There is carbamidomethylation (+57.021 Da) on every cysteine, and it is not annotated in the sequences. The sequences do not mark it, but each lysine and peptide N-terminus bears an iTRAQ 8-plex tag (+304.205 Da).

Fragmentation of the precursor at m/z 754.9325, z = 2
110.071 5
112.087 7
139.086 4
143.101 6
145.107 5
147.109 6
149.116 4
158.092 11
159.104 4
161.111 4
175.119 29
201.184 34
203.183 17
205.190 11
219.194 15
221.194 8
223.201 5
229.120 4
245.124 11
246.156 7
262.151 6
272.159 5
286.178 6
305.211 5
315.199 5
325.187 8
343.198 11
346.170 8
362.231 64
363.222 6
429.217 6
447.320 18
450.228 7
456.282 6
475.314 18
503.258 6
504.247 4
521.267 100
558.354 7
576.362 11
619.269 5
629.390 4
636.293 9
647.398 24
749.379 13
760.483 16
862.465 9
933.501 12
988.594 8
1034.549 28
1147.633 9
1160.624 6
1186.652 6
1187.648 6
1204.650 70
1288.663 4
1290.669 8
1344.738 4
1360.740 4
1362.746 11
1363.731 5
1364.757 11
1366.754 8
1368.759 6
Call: GITAIIDASTSR
Match confidence: 99%
Modified residues: only the fixed ones
Molecular formula: C57[13C]7H113N18[15N]O22
Bond coverage: 10 of 11
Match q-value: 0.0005
Species: Phaeodactylum tricornutum
Neutral mass: 1507.850 Da
Residues the ladder does not order: S9-T10
Labelled peaks: 112.087 is imm. R-NH3 | 158.092 is y1-NH3 | 175.119 is y1 | 229.120 is int(ID) | 245.124 is y2-NH3 | 262.151 is y2 | 286.178 is int(ITA) | 305.211 is intact tag | 346.170 is y3-NH3 | 362.231 is b1 | 447.320 is a2 | 450.228 is y4 | 475.314 is b2 | 503.258 is y5-H2O | 504.247 is y5-NH3 | 521.267 is y5 | 558.354 is b3-H2O | 576.362 is b3 | 619.269 is y6-NH3 | 629.390 is b4-H2O | 636.293 is y6 | 647.398 is b4 | 749.379 is y7 | 760.483 is b5 | 862.465 is y8 | 933.501 is y9 | 988.594 is b7 | 1034.549 is y10 | 1147.633 is y11

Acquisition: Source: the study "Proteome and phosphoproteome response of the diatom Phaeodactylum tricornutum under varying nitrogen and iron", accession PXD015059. The sample was sourced from Phaeodactylum tricornutum. Sample conditions: material: cells. The proteins were cleaved with trypsin. Instrument = LTQ Orbitrap Velos.